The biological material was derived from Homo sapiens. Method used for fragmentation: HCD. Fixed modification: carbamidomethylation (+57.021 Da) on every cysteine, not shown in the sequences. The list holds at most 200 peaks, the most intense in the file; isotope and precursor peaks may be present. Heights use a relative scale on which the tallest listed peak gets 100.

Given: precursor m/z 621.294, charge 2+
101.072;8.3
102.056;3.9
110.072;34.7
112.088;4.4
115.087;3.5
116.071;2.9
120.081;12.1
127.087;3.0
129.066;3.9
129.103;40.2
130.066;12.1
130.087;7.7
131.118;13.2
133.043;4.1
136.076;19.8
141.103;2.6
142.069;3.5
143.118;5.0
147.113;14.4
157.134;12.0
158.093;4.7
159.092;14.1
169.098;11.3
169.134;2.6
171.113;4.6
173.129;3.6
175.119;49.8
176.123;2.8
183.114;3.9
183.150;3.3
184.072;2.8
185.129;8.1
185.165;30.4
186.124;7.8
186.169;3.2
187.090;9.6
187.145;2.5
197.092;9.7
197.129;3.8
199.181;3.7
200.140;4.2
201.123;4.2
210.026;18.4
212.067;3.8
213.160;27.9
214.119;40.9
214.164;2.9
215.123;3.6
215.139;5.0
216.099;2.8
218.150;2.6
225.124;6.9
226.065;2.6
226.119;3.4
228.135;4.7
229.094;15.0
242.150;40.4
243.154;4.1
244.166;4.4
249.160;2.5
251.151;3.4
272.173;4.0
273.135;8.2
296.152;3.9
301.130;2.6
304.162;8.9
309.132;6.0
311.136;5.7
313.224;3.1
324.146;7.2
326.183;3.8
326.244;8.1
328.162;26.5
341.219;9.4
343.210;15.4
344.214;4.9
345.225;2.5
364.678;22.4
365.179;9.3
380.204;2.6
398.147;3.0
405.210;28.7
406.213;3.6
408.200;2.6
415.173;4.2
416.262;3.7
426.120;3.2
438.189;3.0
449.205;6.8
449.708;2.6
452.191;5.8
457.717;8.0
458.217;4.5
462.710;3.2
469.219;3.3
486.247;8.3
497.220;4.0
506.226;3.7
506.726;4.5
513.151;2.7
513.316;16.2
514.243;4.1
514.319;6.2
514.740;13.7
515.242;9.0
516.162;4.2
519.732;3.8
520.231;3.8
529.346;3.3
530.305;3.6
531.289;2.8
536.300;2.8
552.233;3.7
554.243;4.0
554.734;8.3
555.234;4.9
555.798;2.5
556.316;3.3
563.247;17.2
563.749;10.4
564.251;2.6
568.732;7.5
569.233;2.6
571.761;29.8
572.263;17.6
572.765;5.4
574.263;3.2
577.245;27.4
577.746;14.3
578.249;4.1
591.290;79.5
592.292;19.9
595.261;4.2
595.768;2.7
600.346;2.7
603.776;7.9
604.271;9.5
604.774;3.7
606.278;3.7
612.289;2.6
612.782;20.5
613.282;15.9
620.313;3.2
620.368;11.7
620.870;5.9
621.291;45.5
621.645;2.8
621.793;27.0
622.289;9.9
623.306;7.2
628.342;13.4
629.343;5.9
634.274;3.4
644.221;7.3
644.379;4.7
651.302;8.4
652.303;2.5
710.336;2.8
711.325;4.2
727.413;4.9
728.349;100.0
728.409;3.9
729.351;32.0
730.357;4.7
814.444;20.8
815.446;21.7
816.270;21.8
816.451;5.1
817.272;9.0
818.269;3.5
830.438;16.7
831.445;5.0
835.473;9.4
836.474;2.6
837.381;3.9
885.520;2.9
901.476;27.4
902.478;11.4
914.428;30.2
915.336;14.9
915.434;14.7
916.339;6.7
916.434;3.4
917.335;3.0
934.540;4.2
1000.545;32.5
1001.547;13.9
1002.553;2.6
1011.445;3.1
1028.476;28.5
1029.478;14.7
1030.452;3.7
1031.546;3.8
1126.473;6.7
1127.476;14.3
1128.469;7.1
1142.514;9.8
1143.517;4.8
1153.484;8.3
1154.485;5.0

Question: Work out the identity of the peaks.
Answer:
175.119 y1
304.162 y2
405.210 y3
591.290 y4
296.152 y4(2+)
728.349 y5
364.678 y5(2+)
914.428 y6
457.717 y6(2+)
1028.476 y7
514.740 y7(2+)
1142.514 y8
571.761 y8(2+)
214.119 b2
328.162 b3
514.243 b4
651.302 b5
837.381 b6
158.093 y1-NH3
574.263 y4-NH3
710.336 y5-H2O
711.325 y5-NH3
449.205 y6-NH3(2+)
1011.445 y7-NH3
506.226 y7-NH3(2+)
563.247 y8-NH3(2+)
197.092 b2-NH3
311.136 b3-NH3
497.220 b4-NH3
634.274 b5-NH3
186.124 a2
486.247 a4
623.306 a5
612.289 parent-H2O(2+)
612.782 parent-NH3(2+)
229.094 internal NN
273.135 internal NW-CO
301.130 internal NW
324.146 internal WH
415.173 internal NNW
438.189 internal NWH
552.233 internal NNWH
102.056 immonium E
110.072 immonium H
112.088 immonium R-NH3
159.092 immonium W
176.123 y1 isotope
215.123 b2 isotope
365.179 y5(2+) isotope
406.213 y3 isotope
449.708 y6-NH3(2+) isotope
458.217 y6(2+) isotope
506.726 y7-NH3(2+) isotope
515.242 y7(2+) isotope
563.749 y8-NH3(2+) isotope
564.251 y8-NH3(2+) 2nd isotope
572.263 y8(2+) isotope
572.765 y8(2+) 2nd isotope
592.292 y4 isotope
613.282 parent-NH3(2+) isotope
652.303 b5 isotope
729.351 y5 isotope
730.357 y5 2nd isotope
915.434 y6 isotope
916.434 y6 2nd isotope
1029.478 y7 isotope
1143.517 y8 isotope

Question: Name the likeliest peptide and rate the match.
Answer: VNNWHWTER
Certainty: 0.99

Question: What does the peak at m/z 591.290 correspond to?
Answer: That peak, m/z 591.290, is y4: the last 4 residues (WTER), charge 1+.

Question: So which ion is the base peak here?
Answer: m/z 728.349 represents y5, namely the last 5 residues (HWTER), charge 1+.

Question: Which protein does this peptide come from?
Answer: Activator of 90 kDa heat shock protein ATPase homolog 1 (AHSA1, O95433), residues 22 to 30.

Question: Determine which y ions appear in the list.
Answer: y1, y2, y3, y4, y5, y6, y7 and y8.